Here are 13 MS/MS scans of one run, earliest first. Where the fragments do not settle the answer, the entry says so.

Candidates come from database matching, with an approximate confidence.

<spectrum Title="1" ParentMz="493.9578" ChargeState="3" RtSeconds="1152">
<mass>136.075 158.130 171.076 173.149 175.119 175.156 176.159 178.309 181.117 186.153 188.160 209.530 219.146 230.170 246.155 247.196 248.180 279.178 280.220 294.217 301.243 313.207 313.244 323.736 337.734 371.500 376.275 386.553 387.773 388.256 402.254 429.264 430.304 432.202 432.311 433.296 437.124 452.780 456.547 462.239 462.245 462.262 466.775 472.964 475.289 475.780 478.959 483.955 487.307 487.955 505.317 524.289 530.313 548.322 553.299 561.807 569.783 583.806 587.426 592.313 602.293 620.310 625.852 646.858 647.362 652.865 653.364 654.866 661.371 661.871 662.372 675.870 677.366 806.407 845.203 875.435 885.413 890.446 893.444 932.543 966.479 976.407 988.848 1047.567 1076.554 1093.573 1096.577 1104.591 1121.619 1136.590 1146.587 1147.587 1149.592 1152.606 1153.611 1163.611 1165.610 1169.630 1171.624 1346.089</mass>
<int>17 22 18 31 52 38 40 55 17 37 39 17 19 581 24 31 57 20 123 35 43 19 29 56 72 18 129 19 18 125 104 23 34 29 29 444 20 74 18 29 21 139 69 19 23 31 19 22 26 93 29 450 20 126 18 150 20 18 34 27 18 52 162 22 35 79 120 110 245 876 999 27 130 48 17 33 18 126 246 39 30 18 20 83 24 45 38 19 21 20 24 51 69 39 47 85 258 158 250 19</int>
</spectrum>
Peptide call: [TMT6plex]-K[TMT6plex]SEEDGK[TMT6plex]
Assignment confidence: 0.99
Calculated monoisotopic mass: 1478.8549 Da; Share of listed intensity explained: 32%; From protein: 55 kDa erythrocyte membrane protein (Mpp1, P70290)
Peak labels:
intact tag	230.17
b1++	294.22
b2++	337.73
y1	376.28
b3++	402.25
y2	433.30
b4++	466.78
prec-H2O+++	487.96
b5++	524.29
y3-H2O	530.31
y3	548.32
b1	587.43
y4	677.37
y5	806.41
y6-H2O	875.44
y6	893.44
b4	932.54
b5	1047.57
b6	1104.59

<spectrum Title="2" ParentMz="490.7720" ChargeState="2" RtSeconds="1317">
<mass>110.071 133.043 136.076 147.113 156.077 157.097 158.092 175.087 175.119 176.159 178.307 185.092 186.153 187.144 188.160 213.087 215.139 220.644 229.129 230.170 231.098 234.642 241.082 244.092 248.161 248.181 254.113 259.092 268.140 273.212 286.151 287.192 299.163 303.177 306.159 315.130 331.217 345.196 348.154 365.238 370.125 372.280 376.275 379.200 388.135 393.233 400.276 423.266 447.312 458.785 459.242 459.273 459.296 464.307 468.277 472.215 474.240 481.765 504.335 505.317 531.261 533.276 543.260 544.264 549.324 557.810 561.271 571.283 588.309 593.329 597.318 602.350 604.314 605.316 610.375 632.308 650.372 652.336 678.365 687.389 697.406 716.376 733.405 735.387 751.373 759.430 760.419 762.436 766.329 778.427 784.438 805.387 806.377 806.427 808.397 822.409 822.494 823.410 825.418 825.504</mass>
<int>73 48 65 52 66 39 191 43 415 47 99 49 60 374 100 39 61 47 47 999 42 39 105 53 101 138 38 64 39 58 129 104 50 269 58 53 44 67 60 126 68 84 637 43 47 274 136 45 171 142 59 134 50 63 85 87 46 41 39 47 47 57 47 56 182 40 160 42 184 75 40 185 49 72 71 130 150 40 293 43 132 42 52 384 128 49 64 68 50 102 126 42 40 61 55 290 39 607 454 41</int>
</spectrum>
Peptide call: [TMT6plex]-YVGEGAR
Assignment confidence: 0.30
Peak labels:
imm(Y)	136.08
y1-NH3	158.09
y1	175.12
y2-NH3	229.13
intact tag	230.17
internal GEG	244.09
y3-NH3	286.15
y3	303.18
internal GEGA	315.13
a1	365.24
b1	393.23
a2	464.31
y5-NH3	472.22
prec-H2O++	481.77
b3	549.32
y6-NH3	571.28
y6	588.31
a4	650.37
b4	678.37
b5	735.39
a6	778.43
b6	806.43

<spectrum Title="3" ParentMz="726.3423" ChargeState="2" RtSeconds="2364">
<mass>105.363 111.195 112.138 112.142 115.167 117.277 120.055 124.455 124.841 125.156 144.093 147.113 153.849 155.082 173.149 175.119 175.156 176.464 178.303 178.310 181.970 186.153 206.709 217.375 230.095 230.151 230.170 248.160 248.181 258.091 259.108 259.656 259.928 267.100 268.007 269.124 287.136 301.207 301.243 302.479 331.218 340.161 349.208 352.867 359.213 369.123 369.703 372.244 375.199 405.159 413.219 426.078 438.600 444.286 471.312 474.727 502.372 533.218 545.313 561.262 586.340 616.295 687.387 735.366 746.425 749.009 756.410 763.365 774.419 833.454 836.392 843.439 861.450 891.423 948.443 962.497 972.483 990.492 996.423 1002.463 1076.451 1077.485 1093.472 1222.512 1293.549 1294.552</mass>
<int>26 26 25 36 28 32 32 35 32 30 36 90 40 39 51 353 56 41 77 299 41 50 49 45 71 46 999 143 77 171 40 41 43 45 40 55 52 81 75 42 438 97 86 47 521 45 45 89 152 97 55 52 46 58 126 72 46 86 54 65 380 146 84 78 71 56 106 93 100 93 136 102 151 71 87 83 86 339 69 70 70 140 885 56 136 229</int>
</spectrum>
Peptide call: [TMT6plex]-EPC[Carbamidomethyl]FQGEAER
Assignment confidence: 0.99
Calculated monoisotopic mass: 1450.6714 Da; Share of listed intensity explained: 46%; From protein: CMP-N-acetylneuraminate-beta-galactosamide-alpha-2,3-sialyltransferase 4 (St3gal4, Q91Y74)
Peak labels:
y1	175.12
intact tag	230.17
y2-NH3	287.14
a1	331.22
b1	359.21
y3	375.20
internal PC[Carbamidomethyl]F	405.16
internal PC[Carbamidomethyl]FQ	533.22
y5	561.26
b3	616.30
a4	735.37
b4	763.37
y7	836.39
b5	891.42
b6	948.44
y8	996.42
y9-NH3	1076.45
b7	1077.49
y9	1093.47

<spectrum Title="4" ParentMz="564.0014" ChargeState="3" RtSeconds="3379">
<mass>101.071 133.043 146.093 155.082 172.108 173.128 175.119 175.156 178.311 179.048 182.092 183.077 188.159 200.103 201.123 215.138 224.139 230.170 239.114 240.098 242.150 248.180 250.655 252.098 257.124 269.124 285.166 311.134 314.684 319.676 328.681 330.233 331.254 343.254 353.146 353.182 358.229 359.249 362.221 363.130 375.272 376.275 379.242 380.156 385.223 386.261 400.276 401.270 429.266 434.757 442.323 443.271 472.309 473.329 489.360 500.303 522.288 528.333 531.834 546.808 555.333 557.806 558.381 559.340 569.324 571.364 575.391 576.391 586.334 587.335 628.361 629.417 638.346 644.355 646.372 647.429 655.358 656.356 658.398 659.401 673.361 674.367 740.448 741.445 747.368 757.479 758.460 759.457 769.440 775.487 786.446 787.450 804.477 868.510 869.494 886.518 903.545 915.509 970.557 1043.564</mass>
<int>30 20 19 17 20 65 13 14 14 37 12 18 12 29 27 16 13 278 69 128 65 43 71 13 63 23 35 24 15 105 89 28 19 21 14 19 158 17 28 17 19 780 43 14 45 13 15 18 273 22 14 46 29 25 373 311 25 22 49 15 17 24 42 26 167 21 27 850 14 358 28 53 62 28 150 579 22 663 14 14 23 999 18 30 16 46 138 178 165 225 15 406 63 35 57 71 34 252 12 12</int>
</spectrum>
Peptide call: [TMT6plex]-QAASSLQQASLK[TMT6plex]
Assignment confidence: 0.99
Calculated monoisotopic mass: 1688.9827 Da; Share of listed intensity explained: 82%; From protein: Stress-70 protein, mitochondrial (Hspa9, P38647)
Peak labels:
imm(Q)	101.07
internal QA-CO	172.11
internal SL-CO	173.13
internal QA	200.10
internal SL	201.12
intact tag	230.17
internal LQ	242.15
internal QQ	257.12
a1	330.23
b1	358.23
y1-NH3	359.25
y1	376.28
y5-H2O++	379.24
a2	401.27
b2	429.27
y6-H2O++	443.27
a3	472.31
y2	489.36
b3	500.30
y3-H2O	558.38
a4	559.34
b4-H2O	569.32
y3	576.39
b4	587.34
y4-H2O	629.42
a5	646.37
y4	647.43
b5-H2O	656.36
b5	674.37
y5-H2O	757.48
y5-NH3	758.46
a6	759.46
b6-H2O	769.44
y5	775.49
b6	787.45
y6-NH3	886.52
y6	903.55
b7	915.51
b8	1043.56

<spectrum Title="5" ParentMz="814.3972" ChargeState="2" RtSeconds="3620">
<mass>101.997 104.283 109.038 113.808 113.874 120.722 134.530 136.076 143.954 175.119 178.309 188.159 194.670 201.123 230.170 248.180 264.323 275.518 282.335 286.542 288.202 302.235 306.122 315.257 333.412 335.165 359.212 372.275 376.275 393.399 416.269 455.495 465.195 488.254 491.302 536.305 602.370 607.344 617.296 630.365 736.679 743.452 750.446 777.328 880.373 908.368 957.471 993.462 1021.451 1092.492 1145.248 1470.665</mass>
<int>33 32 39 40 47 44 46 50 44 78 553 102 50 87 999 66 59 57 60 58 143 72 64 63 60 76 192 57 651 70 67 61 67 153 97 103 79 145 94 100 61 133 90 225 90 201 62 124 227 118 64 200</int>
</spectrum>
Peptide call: [TMT6plex]-EEEC[Carbamidomethyl]MLAC[Carbamidomethyl]K[TMT6plex]
Assignment confidence: 0.99
Calculated monoisotopic mass: 1626.7821 Da; Share of listed intensity explained: 51%; From protein: Kunitz-type protease inhibitor 1 (Spint1, Q9R097)
Peak labels:
intact tag	230.17
b1	359.21
y1	376.28
b2	488.25
y2	536.31
y3	607.34
b3	617.30
b4	777.33
a5	880.37
b5	908.37
a6	993.46
b6	1021.45
b7	1092.49

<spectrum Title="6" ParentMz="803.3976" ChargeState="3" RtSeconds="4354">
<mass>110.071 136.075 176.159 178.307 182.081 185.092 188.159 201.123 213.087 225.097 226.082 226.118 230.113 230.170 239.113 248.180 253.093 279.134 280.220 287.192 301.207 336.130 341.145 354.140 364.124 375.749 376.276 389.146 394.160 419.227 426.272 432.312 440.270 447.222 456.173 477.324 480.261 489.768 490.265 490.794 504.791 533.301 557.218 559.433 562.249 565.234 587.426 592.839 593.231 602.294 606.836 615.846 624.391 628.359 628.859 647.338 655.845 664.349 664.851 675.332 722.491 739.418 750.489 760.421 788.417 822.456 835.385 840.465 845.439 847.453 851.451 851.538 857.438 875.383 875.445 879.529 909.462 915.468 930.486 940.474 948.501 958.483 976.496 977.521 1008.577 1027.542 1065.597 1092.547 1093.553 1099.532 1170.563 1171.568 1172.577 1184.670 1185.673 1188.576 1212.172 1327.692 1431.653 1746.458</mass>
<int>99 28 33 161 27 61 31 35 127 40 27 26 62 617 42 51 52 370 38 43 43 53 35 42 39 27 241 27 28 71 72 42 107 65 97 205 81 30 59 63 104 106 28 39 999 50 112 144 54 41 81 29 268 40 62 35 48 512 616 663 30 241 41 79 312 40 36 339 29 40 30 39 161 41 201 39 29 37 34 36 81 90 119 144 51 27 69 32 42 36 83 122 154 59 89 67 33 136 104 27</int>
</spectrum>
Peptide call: [TMT6plex]-GC[Carbamidomethyl]DLISTPDQDHTDFTK[TMT6plex]
Assignment confidence: 0.99
Calculated monoisotopic mass: 2407.1731 Da; Share of listed intensity explained: 58%; From protein: Thiamine pyrophosphokinase 1 (Tpk1, Q9R0M5)
Peak labels:
imm(H)	110.07
internal PD-CO	185.09
internal IS	201.12
internal PD	213.09
internal DH-CO	225.10
intact tag	230.17
internal HT	239.11
internal DH	253.09
b1	287.19
internal DHT-H2O	336.13
internal PDQ	341.15
internal DHT	354.14
y1	376.28
internal C[Carbamidomethyl]DL	389.15
a2	419.23
b2	447.22
internal PDQD	456.17
y2	477.32
y6-H2O++	480.26
b3	562.25
internal PDQDH	593.23
y8-NH3++	602.29
y3	624.39
a4	647.34
b4	675.33
y4	739.42
a5	760.42
b5	788.42
y5-H2O	822.46
b13++	835.39
y5	840.47
a6	847.45
b6-H2O	857.44
b6	875.45
a7	948.50
b7-H2O	958.48
b7	976.50
y6	977.52
y7	1092.55
y7 isotope	1093.55
b9-H2O	1170.56
b9	1188.58
b11	1431.65

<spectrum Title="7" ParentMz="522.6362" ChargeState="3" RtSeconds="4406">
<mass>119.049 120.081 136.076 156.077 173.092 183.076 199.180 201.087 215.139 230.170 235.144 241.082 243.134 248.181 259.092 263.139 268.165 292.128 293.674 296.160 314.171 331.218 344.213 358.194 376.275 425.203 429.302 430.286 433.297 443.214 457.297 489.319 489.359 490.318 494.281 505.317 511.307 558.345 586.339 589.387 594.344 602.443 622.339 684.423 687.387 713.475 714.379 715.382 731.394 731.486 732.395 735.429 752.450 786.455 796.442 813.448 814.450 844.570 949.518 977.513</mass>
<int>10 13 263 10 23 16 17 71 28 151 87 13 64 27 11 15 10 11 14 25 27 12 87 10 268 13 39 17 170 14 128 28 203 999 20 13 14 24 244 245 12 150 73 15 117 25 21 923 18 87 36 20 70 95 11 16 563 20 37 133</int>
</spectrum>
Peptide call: [TMT6plex]-NIEEVYVGGK[TMT6plex]
Assignment confidence: 0.99
Calculated monoisotopic mass: 1564.8867 Da; Share of listed intensity explained: 81%; From protein: Guanine deaminase (Gda, Q9R111)
Peak labels:
imm(Y)	136.08
internal IE-CO	215.14
intact tag	230.17
internal VY-CO	235.14
internal EE-H2O	241.08
internal IE	243.13
internal EE	259.09
internal VY	263.14
b1	344.21
y1	376.28
a2	429.30
y2	433.30
b2	457.30
y3	490.32
a3	558.35
b3	586.34
y4	589.39
a4	687.39
b4	715.38
y5-NH3	735.43
y5	752.45
a5	786.46
b5-H2O	796.44
b5	814.45
a6	949.52
b6	977.51

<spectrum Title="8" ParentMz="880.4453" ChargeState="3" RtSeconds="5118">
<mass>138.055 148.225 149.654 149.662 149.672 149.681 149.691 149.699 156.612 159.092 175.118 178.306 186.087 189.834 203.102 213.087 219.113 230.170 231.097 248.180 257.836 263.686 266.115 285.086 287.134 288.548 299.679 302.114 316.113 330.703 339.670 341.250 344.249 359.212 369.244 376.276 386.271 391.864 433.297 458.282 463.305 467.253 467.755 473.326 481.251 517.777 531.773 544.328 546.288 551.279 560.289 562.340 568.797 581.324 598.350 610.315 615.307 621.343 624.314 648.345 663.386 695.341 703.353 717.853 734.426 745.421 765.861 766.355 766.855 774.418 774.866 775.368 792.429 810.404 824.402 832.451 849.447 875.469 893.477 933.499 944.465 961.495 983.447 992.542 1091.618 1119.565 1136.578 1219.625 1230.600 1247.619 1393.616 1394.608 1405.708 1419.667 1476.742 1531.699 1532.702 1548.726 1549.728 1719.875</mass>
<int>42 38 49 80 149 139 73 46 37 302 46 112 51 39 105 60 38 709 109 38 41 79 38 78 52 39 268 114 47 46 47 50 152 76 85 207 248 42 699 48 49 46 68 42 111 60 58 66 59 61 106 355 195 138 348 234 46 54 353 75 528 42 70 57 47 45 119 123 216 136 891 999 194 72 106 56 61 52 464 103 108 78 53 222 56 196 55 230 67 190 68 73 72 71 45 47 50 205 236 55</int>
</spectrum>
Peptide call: [TMT6plex]-RPDFSETGQWDVVTETEGK[TMT6plex]
Assignment confidence: 0.99
Calculated monoisotopic mass: 2638.3281 Da; Share of listed intensity explained: 74%; From protein: Dimethylaniline monooxygenase [N-oxide-forming] 4 (Fmo4, Q8VHG0)
Peak labels:
imm(W)	159.09
internal GQ	186.09
internal ET-CO	203.10
internal PD	213.09
intact tag	230.17
internal ET	231.10
internal TGQ	287.13
b3++	299.68
internal WD	302.11
y1	376.28
b1	386.27
y2	433.30
b6++	481.25
b7++	531.77
y3-H2O	544.33
b8-H2O++	551.28
b8++	560.29
y3	562.34
b3-NH3	581.32
b3	598.35
b9-H2O++	615.31
b9++	624.31
y4	663.39
b4	745.42
b11-H2O++	765.86
b11-NH3++	766.36
b11-NH3++ isotope	766.86
y5-H2O	774.42
b11++	774.87
b11++ isotope	775.37
y5	792.43
b12++	824.40
b5	832.45
y6-H2O	875.47
y6	893.48
a6	933.50
b6-NH3	944.47
b6	961.50
y7	992.54
y8	1091.62
b8	1119.57
a9	1219.63
b9-NH3	1230.60
b9	1247.62
b11-NH3	1531.70
b11-NH3 isotope	1532.70
b11	1548.73
b11 isotope	1549.73

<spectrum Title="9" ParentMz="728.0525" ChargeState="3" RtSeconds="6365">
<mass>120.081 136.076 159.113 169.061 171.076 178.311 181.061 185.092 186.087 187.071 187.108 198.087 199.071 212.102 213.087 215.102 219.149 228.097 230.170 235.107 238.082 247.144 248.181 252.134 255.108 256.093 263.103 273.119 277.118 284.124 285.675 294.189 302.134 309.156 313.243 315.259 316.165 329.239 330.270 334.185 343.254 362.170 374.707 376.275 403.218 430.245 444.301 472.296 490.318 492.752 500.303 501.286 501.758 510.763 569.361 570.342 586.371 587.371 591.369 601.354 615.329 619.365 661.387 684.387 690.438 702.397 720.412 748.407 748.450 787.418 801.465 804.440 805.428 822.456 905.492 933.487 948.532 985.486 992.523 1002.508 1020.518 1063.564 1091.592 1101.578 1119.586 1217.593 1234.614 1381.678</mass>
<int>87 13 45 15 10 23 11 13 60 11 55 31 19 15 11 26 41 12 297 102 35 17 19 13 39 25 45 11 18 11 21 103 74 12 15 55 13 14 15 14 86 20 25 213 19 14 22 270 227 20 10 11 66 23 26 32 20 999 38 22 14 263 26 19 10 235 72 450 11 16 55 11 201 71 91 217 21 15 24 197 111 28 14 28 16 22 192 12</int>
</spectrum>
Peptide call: [TMT6plex]-IEFEGQSVDFVDPNK[TMT6plex]
Assignment confidence: 0.99
Calculated monoisotopic mass: 2181.1359 Da; Share of listed intensity explained: 89%; From protein: Carbamoyl-phosphate synthase [ammonia], mitochondrial (Cps1, Q8C196)
Peak labels:
imm(F)	120.08
internal SV-CO	159.11
internal EG-H2O	169.06
internal DP-CO	185.09
internal GQ	186.09
internal EG	187.07
internal SV	187.11
internal PN	212.10
internal DP	213.09
internal VD	215.10
internal FV-CO	219.15
intact tag	230.17
internal DF-CO	235.11
internal FV	247.14
internal GQS-H2O	255.11
internal DF	263.10
internal GQS	273.12
internal EF	277.12
internal SVD-H2O	284.12
y3-NH3++	285.68
y3++	294.19
internal SVD	302.13
a1	315.26
b1	343.25
internal VDF	362.17
y1	376.28
a2	444.30
b2	472.30
y2	490.32
y3-H2O	569.36
y3-NH3	570.34
y3	587.37
a3	591.37
b3-H2O	601.35
b3	619.37
y4-H2O	684.39
y4	702.40
a4	720.41
b4	748.41
b5-H2O	787.42
y5	801.47
b5	805.43
a6	905.49
b6	933.49
y6	948.53
a7	992.52
b7-H2O	1002.51
b7	1020.52
y7	1063.56
a8	1091.59
b8-H2O	1101.58
b8	1119.59
b9-NH3	1217.59
b9	1234.61
b10	1381.68

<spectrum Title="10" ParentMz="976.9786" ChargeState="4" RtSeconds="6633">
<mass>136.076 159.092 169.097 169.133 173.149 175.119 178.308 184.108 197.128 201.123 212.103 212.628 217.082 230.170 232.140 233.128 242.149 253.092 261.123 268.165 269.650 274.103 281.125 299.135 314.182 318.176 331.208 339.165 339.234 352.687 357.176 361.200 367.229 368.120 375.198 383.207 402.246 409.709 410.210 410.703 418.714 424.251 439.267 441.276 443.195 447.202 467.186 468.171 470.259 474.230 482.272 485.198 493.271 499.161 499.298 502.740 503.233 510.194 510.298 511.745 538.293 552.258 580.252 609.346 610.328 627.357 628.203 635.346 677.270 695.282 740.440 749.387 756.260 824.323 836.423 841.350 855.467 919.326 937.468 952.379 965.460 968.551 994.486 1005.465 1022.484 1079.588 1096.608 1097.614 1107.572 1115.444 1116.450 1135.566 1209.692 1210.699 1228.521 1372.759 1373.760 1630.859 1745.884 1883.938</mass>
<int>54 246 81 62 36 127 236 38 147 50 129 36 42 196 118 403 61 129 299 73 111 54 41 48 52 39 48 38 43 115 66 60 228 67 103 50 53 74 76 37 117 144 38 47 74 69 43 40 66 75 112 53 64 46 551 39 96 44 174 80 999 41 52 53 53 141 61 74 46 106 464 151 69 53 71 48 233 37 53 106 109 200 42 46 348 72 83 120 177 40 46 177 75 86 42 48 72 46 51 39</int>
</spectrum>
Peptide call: [TMT6plex]-HGNPNSEGLPYWPVMDHDEQYLQLDIQPAVGR
Assignment confidence: 0.99
Calculated monoisotopic mass: 3903.8842 Da; Share of listed intensity explained: 84%; From protein: Acylcarnitine hydrolase (Ces2c, Q91WG0)
Peak labels:
imm(Y)	136.08
imm(W)	159.09
internal PA	169.10
internal PV-CO	169.13
y1	175.12
internal NP-CO	184.11
internal PV	197.13
internal NP	212.10
b2++	212.63
internal SE	217.08
intact tag	230.17
y2	232.14
internal PY-CO	233.13
internal LQ	242.15
internal DH	253.09
internal PY	261.12
internal GLP	268.17
b3++	269.65
internal SEG	274.10
internal PNS-H2O	281.13
internal PNS	299.14
y6++	314.18
b4++	318.18
y3	331.21
a1	339.23
internal QLD	357.18
b1	367.23
internal DHD	368.12
b5++	375.20
internal WPV	383.21
y4	402.25
b6-H2O++	409.71
b6-H2O++ isotope	410.21
b6++	418.71
b2	424.25
internal PVMD	443.20
internal PYW	447.20
internal LQLD	470.26
b7-H2O++	474.23
y5-NH3	482.27
internal PNSEG	485.20
internal MDHD	499.16
y5	499.30
b8-H2O++	502.74
b8-NH3++	503.23
internal HDEQ	510.19
a3	510.30
b8++	511.75
b3	538.29
internal PVMDH	580.25
y6-NH3	610.33
y6	627.36
b4	635.35
internal PVMDHD	695.28
y7	740.44
b5	749.39
b6	836.42
y8	855.47
a7	937.47
b7	965.46
y9	968.55
a8	994.49
b8-NH3	1005.47
b8	1022.48
y10-NH3	1079.59
y10	1096.61
a9	1107.57
b9	1135.57
y11	1209.69
y11 isotope	1210.70
y12	1372.76
y12 isotope	1373.76

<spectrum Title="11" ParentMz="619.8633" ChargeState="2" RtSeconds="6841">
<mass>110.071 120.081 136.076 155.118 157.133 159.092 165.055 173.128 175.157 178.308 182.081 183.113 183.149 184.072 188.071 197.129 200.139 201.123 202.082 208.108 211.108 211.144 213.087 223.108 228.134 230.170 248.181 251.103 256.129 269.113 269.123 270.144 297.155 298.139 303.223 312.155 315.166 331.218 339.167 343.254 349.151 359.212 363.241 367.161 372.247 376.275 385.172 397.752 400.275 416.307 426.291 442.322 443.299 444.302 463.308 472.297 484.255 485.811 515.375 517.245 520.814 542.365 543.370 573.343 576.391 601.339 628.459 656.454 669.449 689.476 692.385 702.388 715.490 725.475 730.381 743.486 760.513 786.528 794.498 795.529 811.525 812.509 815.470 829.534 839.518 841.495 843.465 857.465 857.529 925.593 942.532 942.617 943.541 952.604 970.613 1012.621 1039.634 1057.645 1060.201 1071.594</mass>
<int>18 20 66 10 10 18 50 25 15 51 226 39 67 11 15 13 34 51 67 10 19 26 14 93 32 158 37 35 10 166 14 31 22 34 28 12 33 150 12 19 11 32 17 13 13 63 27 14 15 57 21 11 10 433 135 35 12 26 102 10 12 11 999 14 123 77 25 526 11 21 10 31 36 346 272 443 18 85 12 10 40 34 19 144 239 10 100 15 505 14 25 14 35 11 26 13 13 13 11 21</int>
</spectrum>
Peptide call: unidentified

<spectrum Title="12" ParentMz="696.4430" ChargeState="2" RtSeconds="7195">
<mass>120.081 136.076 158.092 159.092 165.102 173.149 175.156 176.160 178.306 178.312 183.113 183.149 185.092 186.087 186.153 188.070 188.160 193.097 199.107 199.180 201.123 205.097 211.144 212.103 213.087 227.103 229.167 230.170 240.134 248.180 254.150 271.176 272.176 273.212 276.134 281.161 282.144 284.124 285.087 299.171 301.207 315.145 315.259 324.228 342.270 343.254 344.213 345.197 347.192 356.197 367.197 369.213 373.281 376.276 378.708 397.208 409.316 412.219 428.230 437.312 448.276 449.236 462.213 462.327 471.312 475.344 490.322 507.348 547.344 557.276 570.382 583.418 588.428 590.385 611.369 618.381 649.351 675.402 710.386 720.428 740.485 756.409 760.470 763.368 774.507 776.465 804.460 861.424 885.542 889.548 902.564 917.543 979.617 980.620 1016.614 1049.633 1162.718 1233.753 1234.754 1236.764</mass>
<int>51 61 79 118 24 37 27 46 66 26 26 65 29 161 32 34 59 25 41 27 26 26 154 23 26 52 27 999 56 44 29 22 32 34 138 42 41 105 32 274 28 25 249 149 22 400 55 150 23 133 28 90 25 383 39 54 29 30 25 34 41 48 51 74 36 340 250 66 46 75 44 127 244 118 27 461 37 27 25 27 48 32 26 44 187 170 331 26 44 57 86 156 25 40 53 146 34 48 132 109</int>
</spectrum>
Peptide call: [TMT6plex]-LFQWIVK[TMT6plex]
Assignment confidence: 0.99
Calculated monoisotopic mass: 1390.8742 Da; Share of listed intensity explained: 56%; From protein: Unconventional myosin-VIIb (Myo7b, Q99MZ6)
Peak labels:
imm(F)	120.08
imm(W)	159.09
intact tag	230.17
internal FQ	276.13
internal QW	315.15
a1	315.26
b1	343.25
y1	376.28
internal QWI	428.23
internal FQW	462.21
a2	462.33
y2	475.34
b2	490.32
y3	588.43
a3	590.39
b3	618.38
y4	774.51
a4	776.47
b4	804.46
y5-NH3	885.54
a5	889.55
y5	902.56
b5	917.54
b6	1016.61
y6	1049.63

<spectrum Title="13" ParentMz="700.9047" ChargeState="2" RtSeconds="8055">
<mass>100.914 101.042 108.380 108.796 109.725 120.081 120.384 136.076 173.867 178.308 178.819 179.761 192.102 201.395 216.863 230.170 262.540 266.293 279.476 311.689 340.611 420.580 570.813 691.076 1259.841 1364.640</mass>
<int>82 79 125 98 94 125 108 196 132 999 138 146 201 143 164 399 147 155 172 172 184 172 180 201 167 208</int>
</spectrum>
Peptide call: no reliable match

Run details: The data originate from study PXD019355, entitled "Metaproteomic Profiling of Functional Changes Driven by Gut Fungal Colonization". The sample under study is from Mus musculus. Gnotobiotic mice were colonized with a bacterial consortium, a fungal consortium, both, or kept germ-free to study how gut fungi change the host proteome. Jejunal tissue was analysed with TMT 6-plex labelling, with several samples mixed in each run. Enzyme used for proteolysis: trypsin. How were the spectra acquired? On Orbitrap Fusion Lumos, using HCD.